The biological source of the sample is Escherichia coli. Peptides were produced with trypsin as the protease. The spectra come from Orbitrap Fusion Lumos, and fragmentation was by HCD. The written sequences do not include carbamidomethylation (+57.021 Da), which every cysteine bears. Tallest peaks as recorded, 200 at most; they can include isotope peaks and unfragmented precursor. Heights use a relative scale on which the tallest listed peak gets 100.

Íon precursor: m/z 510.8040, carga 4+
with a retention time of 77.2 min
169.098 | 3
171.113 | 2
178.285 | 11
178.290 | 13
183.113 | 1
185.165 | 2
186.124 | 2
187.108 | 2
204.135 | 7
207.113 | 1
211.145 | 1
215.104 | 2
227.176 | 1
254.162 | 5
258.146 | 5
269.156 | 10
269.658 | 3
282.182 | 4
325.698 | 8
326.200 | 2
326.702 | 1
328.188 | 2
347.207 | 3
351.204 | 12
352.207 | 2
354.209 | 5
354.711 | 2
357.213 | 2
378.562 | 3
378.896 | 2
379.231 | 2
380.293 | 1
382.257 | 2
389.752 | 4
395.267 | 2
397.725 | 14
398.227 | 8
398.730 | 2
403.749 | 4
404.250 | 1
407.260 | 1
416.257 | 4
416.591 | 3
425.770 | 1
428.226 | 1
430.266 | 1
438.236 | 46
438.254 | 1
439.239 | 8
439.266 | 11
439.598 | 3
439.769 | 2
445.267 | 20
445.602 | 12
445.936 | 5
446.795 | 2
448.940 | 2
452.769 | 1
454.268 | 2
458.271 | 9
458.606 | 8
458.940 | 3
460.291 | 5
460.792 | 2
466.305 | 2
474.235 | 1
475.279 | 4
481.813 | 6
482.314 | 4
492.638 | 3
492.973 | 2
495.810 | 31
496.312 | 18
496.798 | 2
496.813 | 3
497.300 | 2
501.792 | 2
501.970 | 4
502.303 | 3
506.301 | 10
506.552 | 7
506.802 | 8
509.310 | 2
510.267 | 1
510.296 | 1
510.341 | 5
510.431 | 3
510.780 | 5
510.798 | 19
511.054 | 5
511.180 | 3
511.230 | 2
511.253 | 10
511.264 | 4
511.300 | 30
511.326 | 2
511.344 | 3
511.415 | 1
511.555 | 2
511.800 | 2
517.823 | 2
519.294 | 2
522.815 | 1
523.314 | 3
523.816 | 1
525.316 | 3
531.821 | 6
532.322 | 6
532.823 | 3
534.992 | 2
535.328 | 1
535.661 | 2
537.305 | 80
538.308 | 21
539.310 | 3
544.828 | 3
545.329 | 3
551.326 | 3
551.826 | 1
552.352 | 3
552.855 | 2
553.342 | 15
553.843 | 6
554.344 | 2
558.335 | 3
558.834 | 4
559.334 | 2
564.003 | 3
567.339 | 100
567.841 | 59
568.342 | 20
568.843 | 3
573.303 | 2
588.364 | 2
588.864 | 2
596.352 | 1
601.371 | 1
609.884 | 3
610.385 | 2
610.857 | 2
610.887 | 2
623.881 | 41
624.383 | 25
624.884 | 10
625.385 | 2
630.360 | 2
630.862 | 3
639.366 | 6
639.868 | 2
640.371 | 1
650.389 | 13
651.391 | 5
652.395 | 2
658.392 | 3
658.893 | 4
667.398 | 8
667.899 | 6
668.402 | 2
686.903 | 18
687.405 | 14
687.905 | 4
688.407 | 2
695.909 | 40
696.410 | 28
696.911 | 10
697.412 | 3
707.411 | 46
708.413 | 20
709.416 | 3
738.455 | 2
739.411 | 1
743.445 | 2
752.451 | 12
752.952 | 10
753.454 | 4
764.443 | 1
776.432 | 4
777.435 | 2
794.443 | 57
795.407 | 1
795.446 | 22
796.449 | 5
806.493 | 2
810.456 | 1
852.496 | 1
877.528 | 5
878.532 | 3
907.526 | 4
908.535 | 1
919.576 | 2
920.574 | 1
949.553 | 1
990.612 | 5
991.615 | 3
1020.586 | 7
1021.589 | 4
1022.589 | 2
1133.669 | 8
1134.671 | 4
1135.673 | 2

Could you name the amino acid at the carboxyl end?
That is lysine (K).

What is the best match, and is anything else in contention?
RPKE(me)PAILAE(me)ISGIVSFGK
Certainty: fairly confident

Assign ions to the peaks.
internal PA 169.10
internal GI 171.11
y2-18 186.12
y2-17 187.11
y2 204.14
internal AE(me) 215.10
internal IL 227.18
b2 254.16
internal ISG 258.15
y5^2 269.16
y5^2 M+1 269.66
internal PAI 282.18
y6^2 325.70
y6^2 M+1 326.20
internal LAE(me) 328.19
b6^2 347.21
y3 351.20
y3 M+1 352.21
y7^2 354.21
y7^2 M+1 354.71
internal SGIV 357.21
b10^3 378.56
b10^3 M+1 378.90
b10^3 M+2 379.23
b3 382.26
internal PAIL 395.27
y8^2 397.73
y8^2 M+1 398.23
y8^2 M+2 398.73
b7^2 403.75
b7^2 M+1 404.25
b11^3 416.26
b11^3 M+1 416.59
y4 438.24
y4 M+1 439.24
b12^3 445.27
b12^3 M+1 445.60
b12^3 M+2 445.94
y9^2 454.27
b8^2 460.29
b8^2 M+1 460.79
internal PAILA 466.31
b9^2 495.81
b9^2 M+1 496.31
b9^2 M+2 496.81
b14^3 501.97
b14^3 M+1 502.30
prec-18^4 506.30
prec-17^4 506.55
prec-17^4 M+1 506.80
y5-18 519.29
b4 525.32
b15^3 534.99
b15^3 M+1 535.33
b15^3 M+2 535.66
y5 537.31
y5 M+1 538.31
y5 M+2 539.31
b10-18^2 558.34
b16^3 564.00
b10^2 567.34
b10^2 M+1 567.84
b10^2 M+2 568.34
b10^2 M+3 568.84
y17^3 596.35
b11^2 623.88
b11^2 M+1 624.38
b11^2 M+2 624.88
b11^2 M+3 625.39
y6 650.39
y6 M+1 651.39
y6 M+2 652.40
b12-18^2 658.39
b12-18^2 M+1 658.89
b12^2 667.40
b12^2 M+1 667.90
b12^2 M+2 668.40
b13-18^2 686.90
b13-18^2 M+1 687.41
b13-18^2 M+2 687.91
b13-18^2 M+3 688.41
b13^2 695.91
b13^2 M+1 696.41
b13^2 M+2 696.91
b13^2 M+3 697.41
y7 707.41
y7 M+1 708.41
y7 M+2 709.42
b14-18^2 743.45
b14^2 752.45
b14^2 M+1 752.95
b14^2 M+2 753.45
y8-18 776.43
y8-18 M+1 777.44
y8 794.44
y8 M+1 795.45
y8 M+2 796.45
b7 806.49
y9 907.53
y9 M+1 908.54
b8 919.58
b8 M+1 920.57
b9 990.61
b9 M+1 991.62
b10 1133.67
b10 M+1 1134.67
b10 M+2 1135.67

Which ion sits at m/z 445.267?
For m/z 445.267, the assignment is b12^3: the first 12 residues (RPKEPAILAEIS), charge 3+.

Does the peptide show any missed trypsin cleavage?
1, located after K3.

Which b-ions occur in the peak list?
b2, b3, b4, b6, b7, b8, b9, b10, b11, b12, b13, b14, b15 and b16.